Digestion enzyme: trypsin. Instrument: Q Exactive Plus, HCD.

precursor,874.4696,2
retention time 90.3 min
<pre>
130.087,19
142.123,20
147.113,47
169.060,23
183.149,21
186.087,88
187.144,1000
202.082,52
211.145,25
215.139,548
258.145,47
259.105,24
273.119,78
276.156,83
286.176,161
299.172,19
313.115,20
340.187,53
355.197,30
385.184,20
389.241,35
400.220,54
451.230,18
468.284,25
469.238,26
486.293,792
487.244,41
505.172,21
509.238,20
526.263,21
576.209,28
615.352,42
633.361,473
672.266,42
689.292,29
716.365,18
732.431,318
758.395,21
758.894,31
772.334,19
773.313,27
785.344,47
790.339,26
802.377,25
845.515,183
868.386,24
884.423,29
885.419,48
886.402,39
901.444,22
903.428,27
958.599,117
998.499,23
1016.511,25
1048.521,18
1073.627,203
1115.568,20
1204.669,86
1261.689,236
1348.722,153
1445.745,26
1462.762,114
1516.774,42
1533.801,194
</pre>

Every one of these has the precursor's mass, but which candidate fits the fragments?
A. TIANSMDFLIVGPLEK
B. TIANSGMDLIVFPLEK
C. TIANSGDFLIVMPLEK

B, sequence TIANSGMDLIVFPLEK.

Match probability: 99%
Assigned peaks:
  130.09 y1-NH3
  147.11 y1
  183.15 internal PL-CO
  186.09 internal AN
  187.14 a2
  202.08 internal NS
  211.15 internal PL
  215.14 b2
  258.15 y2-H2O
  259.11 internal NSG
  273.12 internal ANS
  276.16 y2
  286.18 b3
  299.17 internal IAN
  340.19 internal PLE
  389.24 y3
  400.22 b4
  468.28 y4-H2O
  469.24 b5-H2O
  486.29 y4
  526.26 b6-H2O
  615.35 y5-H2O
  633.36 y5
  732.43 y6
  758.40 y14-H2O++
  758.89 y14-NH3++
  772.33 b8-H2O
  773.31 b8-NH3
  790.34 b8
  845.52 y7
  885.42 b9-H2O
  886.40 b9-NH3
  903.43 b9
  958.60 y8
  998.50 b10-H2O
  1016.51 b10
  1073.63 y9
  1115.57 b11
  1204.67 y10
  1261.69 y11
  1348.72 y12
  1445.75 y13-NH3
  1462.76 y13
  1516.77 y14-NH3
  1533.80 y14